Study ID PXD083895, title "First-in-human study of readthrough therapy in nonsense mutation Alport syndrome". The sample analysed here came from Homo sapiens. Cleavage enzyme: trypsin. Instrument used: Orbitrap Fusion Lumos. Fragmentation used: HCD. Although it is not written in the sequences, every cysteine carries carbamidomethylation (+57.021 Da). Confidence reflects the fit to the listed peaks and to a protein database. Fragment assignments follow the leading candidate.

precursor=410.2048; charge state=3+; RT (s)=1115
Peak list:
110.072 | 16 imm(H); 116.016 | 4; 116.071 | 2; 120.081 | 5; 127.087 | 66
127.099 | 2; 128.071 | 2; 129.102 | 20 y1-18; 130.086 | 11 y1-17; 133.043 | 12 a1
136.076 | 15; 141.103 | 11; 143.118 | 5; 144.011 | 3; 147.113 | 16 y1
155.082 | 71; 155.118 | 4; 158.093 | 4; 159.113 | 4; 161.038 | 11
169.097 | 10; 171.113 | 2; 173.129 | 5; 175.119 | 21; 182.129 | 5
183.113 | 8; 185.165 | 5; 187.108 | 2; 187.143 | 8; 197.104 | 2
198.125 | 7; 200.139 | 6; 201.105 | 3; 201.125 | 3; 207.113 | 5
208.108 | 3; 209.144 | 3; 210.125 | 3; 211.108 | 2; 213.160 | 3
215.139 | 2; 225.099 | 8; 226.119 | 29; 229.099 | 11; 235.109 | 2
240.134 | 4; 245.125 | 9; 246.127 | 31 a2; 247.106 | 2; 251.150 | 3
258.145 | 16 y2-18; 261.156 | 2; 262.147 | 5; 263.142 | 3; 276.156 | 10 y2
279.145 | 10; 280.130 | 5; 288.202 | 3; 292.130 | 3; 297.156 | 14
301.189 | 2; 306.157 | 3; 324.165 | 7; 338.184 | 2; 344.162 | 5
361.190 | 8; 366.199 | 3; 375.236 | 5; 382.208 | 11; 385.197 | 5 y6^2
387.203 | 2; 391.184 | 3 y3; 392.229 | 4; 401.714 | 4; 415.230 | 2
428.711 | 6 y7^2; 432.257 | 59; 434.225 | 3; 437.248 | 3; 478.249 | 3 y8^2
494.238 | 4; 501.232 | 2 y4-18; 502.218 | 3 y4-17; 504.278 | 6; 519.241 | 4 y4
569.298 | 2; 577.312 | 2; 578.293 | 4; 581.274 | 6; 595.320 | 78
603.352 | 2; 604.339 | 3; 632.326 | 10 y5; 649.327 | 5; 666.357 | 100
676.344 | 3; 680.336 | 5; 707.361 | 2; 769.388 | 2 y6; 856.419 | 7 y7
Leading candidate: CIVSHLQDEK
Chance of being right: 99%
PTMs: only the fixed ones
Monoisotopic mass: 1227.5918 Da
Intensity explained: 19%
Backbone bonds with an ion: 8 of 9
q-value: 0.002
Measured neutral mass: 1227.593 Da
Cleavage: one end was not made by the enzyme
Stretches of unproven order: C1-I2